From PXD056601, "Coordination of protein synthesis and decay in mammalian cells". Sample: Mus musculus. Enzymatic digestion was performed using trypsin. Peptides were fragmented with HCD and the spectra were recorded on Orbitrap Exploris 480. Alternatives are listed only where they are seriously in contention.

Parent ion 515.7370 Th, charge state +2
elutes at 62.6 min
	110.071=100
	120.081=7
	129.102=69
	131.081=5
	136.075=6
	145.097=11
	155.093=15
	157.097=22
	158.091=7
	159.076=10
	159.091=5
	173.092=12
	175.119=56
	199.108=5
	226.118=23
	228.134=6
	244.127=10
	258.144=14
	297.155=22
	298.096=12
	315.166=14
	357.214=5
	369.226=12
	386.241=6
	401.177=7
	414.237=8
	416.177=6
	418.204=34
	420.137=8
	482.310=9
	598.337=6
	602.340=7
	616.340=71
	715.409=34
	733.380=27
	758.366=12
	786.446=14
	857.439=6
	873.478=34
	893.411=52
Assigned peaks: 175.12 [y1], 602.34 [y4], 733.38 [y5], 893.41 [y6], 298.10 [b2], 158.09 [y1-NH3], 420.14 [internal C[+57.0215]MQ], 110.07 [imm H], 159.09 [imm W]
Match: HC[+57.0215]MQLWR 99%
Molecular formula: C44H67N15O10S2; Bonds covered: 4 of 6; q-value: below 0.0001; From protein: UDP-N-acetylglucosamine--peptide N-acetylglucosaminyltransferase 110 kDa subunit (Ogt, Q8CGY8); Stretches of unproven order: Q4-W6